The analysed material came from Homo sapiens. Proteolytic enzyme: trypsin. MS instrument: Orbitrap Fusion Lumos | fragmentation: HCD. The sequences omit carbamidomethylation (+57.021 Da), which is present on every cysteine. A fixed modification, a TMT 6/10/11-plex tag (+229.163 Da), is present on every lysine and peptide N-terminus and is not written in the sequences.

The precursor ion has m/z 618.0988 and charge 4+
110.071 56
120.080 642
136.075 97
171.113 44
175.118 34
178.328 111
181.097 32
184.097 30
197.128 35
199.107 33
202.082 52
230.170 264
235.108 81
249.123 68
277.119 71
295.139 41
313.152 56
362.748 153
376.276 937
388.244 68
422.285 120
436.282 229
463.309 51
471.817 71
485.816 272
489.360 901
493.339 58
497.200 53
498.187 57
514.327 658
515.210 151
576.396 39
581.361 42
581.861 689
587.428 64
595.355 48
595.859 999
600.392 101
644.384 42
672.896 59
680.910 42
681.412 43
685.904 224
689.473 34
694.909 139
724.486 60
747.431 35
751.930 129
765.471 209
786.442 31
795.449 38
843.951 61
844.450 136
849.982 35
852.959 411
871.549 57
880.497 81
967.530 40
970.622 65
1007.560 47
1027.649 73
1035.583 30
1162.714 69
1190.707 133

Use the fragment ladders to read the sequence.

Precursor m/z = 618.0988, charge = 4+, neutral mass = 2468.366 Da.

The y series is read from the C-terminus and starts from water plus a proton (19.018):
y1 376.276: +357.258 = K(+229.16)
y2 489.360: +113.084 = L/I
y4 765.471: +276.111 = a gap, perhaps E + F
y5 880.497: +115.026 = D
y6 967.530: +87.033 = S
Whole peptide (MH+) minus the last y ion: 1501.84 = a stretch of undetermined residues

b series, read from the N-terminus, starting from a proton (1.007):
b1 587.428: +586.421 = K(+229.16) with the terminal +229.16
b2 724.486: +137.058 = H
b3 871.549: +147.063 = F
b4 970.622: +99.073 = V
b5 1027.649: +57.027 = G
b6 1190.707: +163.058 = Y

Between the cleavages of b 1190.707 and y 967.530, by the precursor mass: 312.14 = a stretch of undetermined residues

So far the sequence reads KHFVGY[gap 312.14]SD[gap 276.111]LK, with masses in place of the unread parts. Any L could be I.

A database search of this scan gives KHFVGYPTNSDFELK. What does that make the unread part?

PTN accounts for the 312.14 gap (calc. 312.143).
FE accounts for the 276.111 gap (calc. 276.111).
Peptide mass: 2468.367 Da (calculated).

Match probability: 99%
Peak labels: 376.276 -> y1 | 489.360 -> y2 | 765.471 -> y4 | 880.497 -> y5 | 967.530 -> y6 | 587.428 -> b1 | 724.486 -> b2 | 362.748 -> b2^2 | 871.549 -> b3 | 436.282 -> b3^2 | 970.622 -> b4 | 485.816 -> b4^2 | 1027.649 -> b5 | 514.327 -> b5^2 | 1190.707 -> b6 | 595.859 -> b6^2 | 644.384 -> b7^2 | 694.909 -> b8^2 | 751.930 -> b9^2 | 795.449 -> b10^2 | 852.959 -> b11^2 | 600.392 -> y3-H2O | 685.904 -> b8-H2O^2 | 786.442 -> b10-H2O^2 | 843.951 -> b11-H2O^2 | 844.450 -> b11-NH3^2 | 1162.714 -> a6 | 171.113 -> internal-PT-CO | 181.097 -> internal-PT-H2O | 199.107 -> internal-PT | 202.082 -> internal-NS | 249.123 -> internal-FE-CO | 277.119 -> internal-FE | 295.139 -> internal-PTN-H2O | 313.152 -> internal-PTN | 515.210 -> internal-PTNSD | 110.071 -> imm(H) | 120.080 -> imm(F) | 136.075 -> imm(Y) | 230.170 -> cleaved tag